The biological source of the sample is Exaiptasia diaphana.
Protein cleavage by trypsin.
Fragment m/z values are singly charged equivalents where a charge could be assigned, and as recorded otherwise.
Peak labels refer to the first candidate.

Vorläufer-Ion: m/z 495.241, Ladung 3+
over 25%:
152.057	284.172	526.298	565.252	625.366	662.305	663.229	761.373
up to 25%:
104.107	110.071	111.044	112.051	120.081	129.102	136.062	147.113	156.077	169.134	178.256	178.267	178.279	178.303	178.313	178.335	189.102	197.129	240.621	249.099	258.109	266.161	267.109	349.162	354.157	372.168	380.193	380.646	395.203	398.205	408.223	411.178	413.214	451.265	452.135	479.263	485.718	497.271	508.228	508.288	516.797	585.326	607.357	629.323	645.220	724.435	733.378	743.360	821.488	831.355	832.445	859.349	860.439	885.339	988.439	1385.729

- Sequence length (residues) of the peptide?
  Its length is 13 residues.

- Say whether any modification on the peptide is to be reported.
  Yes, report phosphorylation on S1.

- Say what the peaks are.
  147.113 is y1 | 284.172 is y2 | 413.214 is y3 | 526.298 is y4 | 625.366 is y5 | 724.435 is y6 | 821.488 is y7 | 516.797 is y10^2 | 585.326 is y11^2 | 452.135 is b3 | 663.229 is b6 | 380.646 is b7^2 | 859.349 is b8 | 129.102 is y1-18 | 266.161 is y2-18 | 395.203 is y3-18 | 508.288 is y4-18 | 607.357 is y5-18 | 354.157 is b3-98 | 411.178 is b4-98 | 508.228 is b5-98 | 565.252 is b6-98 | 645.220 is b6-18 | 662.305 is b7-98 | 761.373 is b8-98 | 860.439 is b9-98 | 831.355 is a8 | 169.134 is internal-PV-28 | 197.129 is internal-PV | 249.099 is internal-EH-18 | 267.109 is internal-EH | 349.162 is internal-HGPG | 380.193 is internal-LEH | 479.263 is internal-VLEH | 110.071 is imm. H | 120.081 is imm. F

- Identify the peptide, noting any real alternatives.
  - S[Phospho]FHGPGPVVLEHK 99%

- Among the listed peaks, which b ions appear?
  b3, b6, b7 and b8.

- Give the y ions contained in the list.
  y1, y2, y3, y4, y5, y6, y7, y10 and y11.

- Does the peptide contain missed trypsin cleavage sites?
  No site was missed.

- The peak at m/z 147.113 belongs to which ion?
  The annotation at m/z 147.113 is y1, which stands for the last residue (K), charge 1+.